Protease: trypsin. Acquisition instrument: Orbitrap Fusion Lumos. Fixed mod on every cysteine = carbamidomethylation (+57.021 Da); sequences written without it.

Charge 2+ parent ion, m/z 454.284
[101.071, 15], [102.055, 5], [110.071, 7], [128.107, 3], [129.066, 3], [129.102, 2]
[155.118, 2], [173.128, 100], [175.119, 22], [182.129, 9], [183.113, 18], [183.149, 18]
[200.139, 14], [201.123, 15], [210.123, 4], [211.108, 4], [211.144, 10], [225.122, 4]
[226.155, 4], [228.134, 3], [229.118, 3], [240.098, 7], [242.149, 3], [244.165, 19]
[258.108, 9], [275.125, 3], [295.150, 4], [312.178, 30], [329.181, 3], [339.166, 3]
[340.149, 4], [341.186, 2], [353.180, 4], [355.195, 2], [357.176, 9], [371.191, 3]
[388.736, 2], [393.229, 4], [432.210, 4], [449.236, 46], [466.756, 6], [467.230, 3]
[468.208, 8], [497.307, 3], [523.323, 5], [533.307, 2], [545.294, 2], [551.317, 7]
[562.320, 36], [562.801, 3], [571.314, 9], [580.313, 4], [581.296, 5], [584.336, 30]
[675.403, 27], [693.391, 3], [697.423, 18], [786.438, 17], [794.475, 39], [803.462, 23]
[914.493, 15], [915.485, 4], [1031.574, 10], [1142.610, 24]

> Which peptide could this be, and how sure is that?
IPLSGPVPK [very high, 99%]

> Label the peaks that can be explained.
129.102 (y1-H2O), 183.149 (a2), 211.144 (b2), 226.155 (y2-H2O), 244.165 (y2), 388.736 (y8-H2O 2+), 497.307 (y5), 584.336 (y6), 697.423 (y7), 794.475 (y8)

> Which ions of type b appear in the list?
b2.

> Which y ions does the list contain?
y2, y5, y6, y7 and y8.